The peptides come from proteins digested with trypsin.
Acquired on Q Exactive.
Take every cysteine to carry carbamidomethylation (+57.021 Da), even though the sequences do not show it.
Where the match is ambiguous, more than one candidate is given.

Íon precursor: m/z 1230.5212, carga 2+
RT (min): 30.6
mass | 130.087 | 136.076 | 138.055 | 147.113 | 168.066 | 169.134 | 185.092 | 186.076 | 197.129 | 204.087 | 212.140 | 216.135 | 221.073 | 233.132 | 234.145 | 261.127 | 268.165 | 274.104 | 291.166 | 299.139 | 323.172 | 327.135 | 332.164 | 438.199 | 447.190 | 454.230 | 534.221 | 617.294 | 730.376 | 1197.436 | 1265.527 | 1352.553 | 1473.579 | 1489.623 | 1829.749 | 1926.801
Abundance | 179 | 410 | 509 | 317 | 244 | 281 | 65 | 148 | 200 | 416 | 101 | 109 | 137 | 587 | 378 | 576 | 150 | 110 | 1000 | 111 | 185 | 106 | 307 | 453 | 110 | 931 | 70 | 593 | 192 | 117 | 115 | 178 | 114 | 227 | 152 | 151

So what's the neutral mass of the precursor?
2459.028 Da, i.e. (m/z − 1.00728) × 2.

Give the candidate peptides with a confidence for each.
M[Oxidation]LADSPPQDHSCCSGALYYGSK
Confidence: 0.99

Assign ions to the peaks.
* 130.087 = y1-NH3
* 136.076 = imm Y
* 147.113 = y1
* 185.092 = internal SP
* 197.129 = b2-CH4SO
* 216.135 = y2-H2O
* 233.132 = a2
* 234.145 = y2
* 261.127 = b2
* 268.165 = b3-CH4SO
* 274.104 = internal ADS
* 291.166 = y3
* 299.139 = internal YY-CO
* 323.172 = internal PPQ
* 327.135 = internal YY
* 332.164 = b3
* 438.199 = internal PPQD
* 447.190 = b4
* 454.230 = y4
* 534.221 = b5
* 617.294 = y5
* 730.376 = y6
* 1265.527 = y11
* 1352.553 = y12
* 1489.623 = y13
* 1829.749 = y16
* 1926.801 = y17

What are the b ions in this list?
b2, b3, b4 and b5.

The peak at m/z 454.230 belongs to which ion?
The annotation at m/z 454.230 is y4, which stands for the last 4 residues (YGSK), charge 1+.

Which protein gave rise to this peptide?
Inter-alpha-trypsin inhibitor heavy chain 2 (ITIH2, F7DAF6), residues 639 to 660.

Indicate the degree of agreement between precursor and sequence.
By calculation the m/z is 1230.5169, which means an error of +3.5 ppm.